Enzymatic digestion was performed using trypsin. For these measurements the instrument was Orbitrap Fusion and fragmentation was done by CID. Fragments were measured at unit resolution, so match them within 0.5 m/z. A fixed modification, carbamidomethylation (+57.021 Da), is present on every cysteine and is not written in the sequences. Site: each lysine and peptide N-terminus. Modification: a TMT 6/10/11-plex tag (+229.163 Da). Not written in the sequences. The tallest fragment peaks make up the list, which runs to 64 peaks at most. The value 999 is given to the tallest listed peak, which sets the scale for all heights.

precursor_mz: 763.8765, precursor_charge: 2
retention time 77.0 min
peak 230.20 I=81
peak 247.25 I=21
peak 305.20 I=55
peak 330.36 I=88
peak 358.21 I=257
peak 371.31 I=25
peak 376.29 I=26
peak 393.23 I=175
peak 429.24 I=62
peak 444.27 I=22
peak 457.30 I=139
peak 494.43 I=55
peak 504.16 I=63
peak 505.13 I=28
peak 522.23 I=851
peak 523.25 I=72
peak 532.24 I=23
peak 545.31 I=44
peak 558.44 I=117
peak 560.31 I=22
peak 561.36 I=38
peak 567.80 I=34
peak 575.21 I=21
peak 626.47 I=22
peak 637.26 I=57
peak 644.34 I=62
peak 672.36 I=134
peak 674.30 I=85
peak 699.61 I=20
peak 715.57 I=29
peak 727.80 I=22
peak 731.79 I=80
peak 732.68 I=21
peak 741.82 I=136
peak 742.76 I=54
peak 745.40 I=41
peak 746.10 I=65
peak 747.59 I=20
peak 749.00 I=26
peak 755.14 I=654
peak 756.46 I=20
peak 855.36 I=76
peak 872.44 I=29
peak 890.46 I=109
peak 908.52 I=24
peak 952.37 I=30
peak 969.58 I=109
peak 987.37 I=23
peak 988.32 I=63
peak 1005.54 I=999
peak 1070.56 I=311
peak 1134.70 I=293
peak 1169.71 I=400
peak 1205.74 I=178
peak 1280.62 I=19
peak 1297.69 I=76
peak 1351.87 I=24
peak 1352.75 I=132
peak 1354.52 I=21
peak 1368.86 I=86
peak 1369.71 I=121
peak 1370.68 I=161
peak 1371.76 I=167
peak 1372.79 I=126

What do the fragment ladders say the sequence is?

Precursor m/z 763.8765, charge 2+, neutral mass 1525.738 Da.

Here is the y series, read from the C-terminus and starting from water plus a proton (19.018):
y? 393.23: +374.21 = a gap, left open
y? 522.23: +129.00 = E
y? 637.26: +115.03 = D
y? 855.36: +218.10 = perhaps A + F, or A + M(+15.99), or M + S (order unknown)
y? 969.58: +114.22 = N
y? 1070.56: +100.98 = T
y? 1169.71: +99.15 = V
MH+ exceeds the last y ion by 357.04, corresponding to Q with the terminal +229.16

b series (read from the N-terminus; start 1.007, a proton):
b1 358.21: +357.20 = Q with the terminal +229.16
b2 457.30: +99.09 = V
b3 558.44: +101.14 = T
b4 672.36: +113.92 = N
b6 890.46: +218.10 = perhaps A + F, or A + M(+15.99), or M + S (order unknown)
b7 1005.54: +115.08 = D
b8 1134.70: +129.16 = E
b9 1205.74: +71.04 = A
b10 1352.75: +147.01 = F
Difference between MH+ less water and the last b ion: 155.99 = R

These steps get as far as QVTN[gap 218.10]DEAFR, leaving the gaps open.

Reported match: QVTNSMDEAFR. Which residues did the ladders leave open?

SM weighs 218.073, for the gap of 218.10.
The peptide's calculated mass is 1525.740 Da.

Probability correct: 99%
Peaks accounted for: y2-NH3 305.20; a1 330.36; b1 358.21; y3-NH3 376.29; y3 393.23; a2 429.24; b2 457.30; y4 522.23; y4 iso1 523.25; b3 558.44; y5 637.26; a4 644.34; b4 672.36; prec-H2O²⁺ 755.14; y7 855.36; b6-H2O 872.44; b6 890.46; y8-NH3 952.37; y8 969.58; b7 1005.54; y9 1070.56; b8 1134.70; y10 1169.71; b9 1205.74; b10 1352.75